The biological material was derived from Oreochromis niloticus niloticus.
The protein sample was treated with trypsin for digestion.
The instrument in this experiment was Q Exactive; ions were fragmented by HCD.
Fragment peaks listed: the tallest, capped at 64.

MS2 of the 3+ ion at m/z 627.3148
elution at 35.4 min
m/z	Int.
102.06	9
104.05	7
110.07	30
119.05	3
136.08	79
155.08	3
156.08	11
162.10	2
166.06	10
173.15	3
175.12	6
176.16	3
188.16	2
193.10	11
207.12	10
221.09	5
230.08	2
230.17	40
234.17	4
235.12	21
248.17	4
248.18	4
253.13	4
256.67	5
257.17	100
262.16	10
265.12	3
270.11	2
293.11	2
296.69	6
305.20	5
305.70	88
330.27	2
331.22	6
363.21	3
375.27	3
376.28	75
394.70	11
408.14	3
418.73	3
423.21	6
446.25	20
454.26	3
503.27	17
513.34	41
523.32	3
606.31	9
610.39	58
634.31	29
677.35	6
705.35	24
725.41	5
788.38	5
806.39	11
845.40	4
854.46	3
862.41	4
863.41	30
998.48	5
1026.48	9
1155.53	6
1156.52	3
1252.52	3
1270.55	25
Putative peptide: [+229.1629]-TDGMATGYEDPHK[+229.1629]
Certainty: 99%
Formula: C75[13C]8H128N18[15N]2O27S | Calculated monoisotopic mass: 1878.9188 Da | Backbone bonds with an ion: 12 of 12 | Protein match: Heterogeneous nuclear ribonucleoprotein L (HNRNPL, A0A669BZE7) | Location: 21-33 | Measured neutral mass: 1878.923 Da | Order not fixed by the main ion series: none
Peaks accounted for:
- imm. E, 102.06
- imm. M, 104.05
- imm. H, 110.07
- imm. Y, 136.08
- internal-GY-CO, 193.10
- internal-PH-CO, 207.12
- internal-GY, 221.09
- tag ion, 230.17
- internal-PH, 235.12
- y2^2, 257.17
- internal-YE-CO, 265.12
- internal-YE, 293.11
- y3^2, 305.70
- b1, 331.22
- y4^2, 363.21
- y1, 376.28
- internal-YED, 408.14
- y5-H2O^2, 418.73
- b2, 446.25
- b3, 503.27
- y2, 513.34
- a4, 606.31
- y3, 610.39
- b4, 634.31
- a5, 677.35
- b5, 705.35
- y4, 725.41
- b6-H2O, 788.38
- b6, 806.39
- b7-H2O, 845.40
- y5, 854.46
- b7, 863.41
- a8, 998.48
- b8, 1026.48
- b9, 1155.53
- b10, 1270.55